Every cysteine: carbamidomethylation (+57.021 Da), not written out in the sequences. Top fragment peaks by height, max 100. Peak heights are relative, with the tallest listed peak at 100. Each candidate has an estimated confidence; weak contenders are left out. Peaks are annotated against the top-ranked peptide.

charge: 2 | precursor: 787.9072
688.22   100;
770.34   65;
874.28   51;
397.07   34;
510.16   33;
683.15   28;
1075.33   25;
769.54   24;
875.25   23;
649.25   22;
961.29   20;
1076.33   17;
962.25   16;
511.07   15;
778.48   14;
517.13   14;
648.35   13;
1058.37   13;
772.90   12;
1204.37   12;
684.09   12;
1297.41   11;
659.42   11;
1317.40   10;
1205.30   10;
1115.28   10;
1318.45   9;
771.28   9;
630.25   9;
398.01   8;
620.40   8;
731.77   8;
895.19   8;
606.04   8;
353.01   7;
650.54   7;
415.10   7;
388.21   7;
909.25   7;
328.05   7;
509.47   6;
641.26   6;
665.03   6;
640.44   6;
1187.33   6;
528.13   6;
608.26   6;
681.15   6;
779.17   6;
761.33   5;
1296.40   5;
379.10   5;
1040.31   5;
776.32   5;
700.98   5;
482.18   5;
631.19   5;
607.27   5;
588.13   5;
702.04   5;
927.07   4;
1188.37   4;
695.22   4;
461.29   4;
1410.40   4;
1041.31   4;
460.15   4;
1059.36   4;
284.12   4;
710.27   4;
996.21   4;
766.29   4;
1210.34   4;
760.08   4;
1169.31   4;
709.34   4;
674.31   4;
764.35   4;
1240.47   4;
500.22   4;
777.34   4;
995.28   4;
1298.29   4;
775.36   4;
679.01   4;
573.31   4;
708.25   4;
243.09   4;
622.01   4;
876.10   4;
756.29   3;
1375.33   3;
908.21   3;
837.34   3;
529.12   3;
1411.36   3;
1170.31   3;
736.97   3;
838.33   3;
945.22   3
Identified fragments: b3-H2O 353.01; y4 517.13; y5 630.25; y11++ 659.42; b6-H2O 683.15; precursor-H2O++ 778.48; y7 874.28; y7 iso1 875.25; b8 945.22; y8 961.29; y8 iso1 962.25; b9-H2O 1040.31; b9 or y9-NH3 1058.37; y9 1075.33; y9 iso1 1076.33; b10-H2O 1169.31; y10 1204.37; y10 iso1 1205.30; b11-H2O 1297.41; y11 1317.40; y11 iso1 1318.45; b12-H2O 1410.40; b12-H2O iso1 1411.36
Rank 1: EQLENSPFLEQLK (high, 99%)
PTMs: none | Chemical formula: C70H111N17O24 | Calculated monoisotopic mass: 1573.7988 Da | Intensity explained: 33% | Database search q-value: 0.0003 | Source protein: Endoplasmin homolog (KP509_32G055000, A0A8T2QTH4) | Position in protein: 568-580 | Order not fixed by the main ion series: E1-Q2, P7-F8, E10-K13

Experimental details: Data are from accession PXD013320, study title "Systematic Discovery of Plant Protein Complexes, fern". Organism: Ceratopteris richardii. Sample details: run type: fraction series; material: frond extract; extract: native extract, size exclusion chromatography. The proteins had been digested by trypsin. Instrument | Orbitrap Fusion. Fragments were measured at unit resolution, so match them within 0.5 m/z.